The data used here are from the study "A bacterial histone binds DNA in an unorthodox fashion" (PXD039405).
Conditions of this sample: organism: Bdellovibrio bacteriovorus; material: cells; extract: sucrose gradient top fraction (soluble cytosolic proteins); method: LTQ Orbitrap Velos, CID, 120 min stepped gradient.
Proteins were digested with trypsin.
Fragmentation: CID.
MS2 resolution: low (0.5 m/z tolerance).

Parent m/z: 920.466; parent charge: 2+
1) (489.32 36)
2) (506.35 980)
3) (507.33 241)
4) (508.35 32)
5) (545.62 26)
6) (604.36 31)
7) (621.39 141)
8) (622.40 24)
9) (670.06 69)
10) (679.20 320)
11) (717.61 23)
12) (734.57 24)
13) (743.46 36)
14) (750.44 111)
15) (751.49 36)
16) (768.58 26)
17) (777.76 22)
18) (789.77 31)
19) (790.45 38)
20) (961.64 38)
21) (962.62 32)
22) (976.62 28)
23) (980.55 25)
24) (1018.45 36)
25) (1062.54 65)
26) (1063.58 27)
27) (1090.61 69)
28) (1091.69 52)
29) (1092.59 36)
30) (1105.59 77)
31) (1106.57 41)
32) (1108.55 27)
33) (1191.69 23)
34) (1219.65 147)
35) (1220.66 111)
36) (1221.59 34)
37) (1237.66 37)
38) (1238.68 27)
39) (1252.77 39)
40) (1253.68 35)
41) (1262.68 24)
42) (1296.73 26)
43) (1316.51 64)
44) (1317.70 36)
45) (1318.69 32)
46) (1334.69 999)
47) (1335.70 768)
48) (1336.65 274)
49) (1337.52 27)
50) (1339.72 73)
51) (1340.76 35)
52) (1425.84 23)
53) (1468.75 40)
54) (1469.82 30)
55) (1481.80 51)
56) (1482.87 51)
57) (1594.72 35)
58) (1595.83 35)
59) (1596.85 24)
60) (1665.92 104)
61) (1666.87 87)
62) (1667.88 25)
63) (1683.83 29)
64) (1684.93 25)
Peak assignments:
mz,ion
506.35,y4+
621.39,y5+
750.44,y6+
679.20,y11++
743.46,y12++
961.64,b8+
1090.61,b9+
1219.65,b10+
1334.69,b11+
1481.80,b12+
1594.72,b13+
1665.92,b14+
489.32,y4-NH3+
604.36,y5-NH3+
1105.59,y9-NH3+
1339.72,y11-NH3+
1468.75,y12-NH3+
1191.69,a10+
507.33,y4+ M+1
622.40,y5+ M+1
751.49,y6+ M+1
1091.69,b9+ M+1
1106.57,y9-NH3+ M+1
1220.66,b10+ M+1
1335.70,b11+ M+1
1340.76,y11-NH3+ M+1
1469.82,y12-NH3+ M+1
1482.87,b12+ M+1
1666.87,b14+ M+1
Putative peptide: LIQESFSREEDFIAR, 70%; LLQESFSREEDFIAR, 30%
Measured neutral mass: 1838.917 Da